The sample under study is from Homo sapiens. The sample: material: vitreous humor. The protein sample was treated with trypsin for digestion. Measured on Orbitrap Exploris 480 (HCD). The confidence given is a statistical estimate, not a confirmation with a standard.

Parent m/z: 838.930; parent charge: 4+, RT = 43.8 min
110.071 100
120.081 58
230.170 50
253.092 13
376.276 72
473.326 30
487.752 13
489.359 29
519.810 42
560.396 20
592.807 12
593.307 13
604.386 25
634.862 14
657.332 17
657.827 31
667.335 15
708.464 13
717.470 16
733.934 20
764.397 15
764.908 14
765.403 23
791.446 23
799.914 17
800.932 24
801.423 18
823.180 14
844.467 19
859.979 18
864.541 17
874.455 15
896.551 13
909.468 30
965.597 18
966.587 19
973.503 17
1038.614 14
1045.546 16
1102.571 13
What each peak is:
376.276  y1 +K(+229.16)
604.386  y2 +K(+100.02)
717.470  y3 +L
864.541  y4 +F
965.597  y5 +T
1038.614  b7
519.810  b7^2+
634.862  b9^2+ +VM
765.403  b11^2+ +C(+57.02)T
800.932  b12^2+ +A
874.455  b13^2+ +F
110.071  immonium H
120.081  immonium F
230.170  tag ion
Sequence: (+229.16)-LVRPEVDVMC(+57.02)TAFH(+15.99)DNEETFLK(+100.02)K(+229.16) (confidence 40%)